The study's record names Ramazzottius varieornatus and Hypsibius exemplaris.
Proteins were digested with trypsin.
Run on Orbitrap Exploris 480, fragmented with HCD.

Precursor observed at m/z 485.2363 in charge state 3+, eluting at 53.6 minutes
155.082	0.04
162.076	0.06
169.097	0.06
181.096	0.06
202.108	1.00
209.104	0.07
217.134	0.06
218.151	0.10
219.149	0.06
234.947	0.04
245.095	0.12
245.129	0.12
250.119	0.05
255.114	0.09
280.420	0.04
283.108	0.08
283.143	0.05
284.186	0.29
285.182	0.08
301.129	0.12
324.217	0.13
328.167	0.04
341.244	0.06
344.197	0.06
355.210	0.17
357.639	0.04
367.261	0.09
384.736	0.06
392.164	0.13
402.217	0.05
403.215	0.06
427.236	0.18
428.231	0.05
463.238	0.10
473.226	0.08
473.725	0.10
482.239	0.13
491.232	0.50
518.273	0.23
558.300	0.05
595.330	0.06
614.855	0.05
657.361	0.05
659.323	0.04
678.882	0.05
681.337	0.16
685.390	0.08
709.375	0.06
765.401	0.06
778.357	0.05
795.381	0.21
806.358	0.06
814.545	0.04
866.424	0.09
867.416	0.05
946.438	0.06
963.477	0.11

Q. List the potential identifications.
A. M(ox)PFVPANYYHAK
Posterior probability: 99%
Lower-ranked matches: -

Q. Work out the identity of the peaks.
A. 181.096: b2-CH4SO; 218.151: y2; 245.095: b2; 283.143: int. PAN; 328.167: b3-CH4SO; 344.197: int. PFV; 355.210: y3; 392.164: b3; 427.236: b4-CH4SO; 463.238: a4; 473.226: b4-H2O; 473.725: y8-NH3 2+; 482.239: y8 2+; 491.232: b4; 518.273: y4; 659.323: b6; 681.337: y5; 778.357: y6-NH3; 795.381: y6; 866.424: y7; 946.438: y8-NH3; 963.477: y8

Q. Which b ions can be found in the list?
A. b2, b3, b4 and b6.

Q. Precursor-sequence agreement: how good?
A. m/z calculated: 485.2359. Resulting error: +0.7 ppm.

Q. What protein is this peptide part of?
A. Aminomethyltransferase (RvY_09463-1, A0A1D1V9E5, Ramazzottius varieornatus), residues 415 to 426.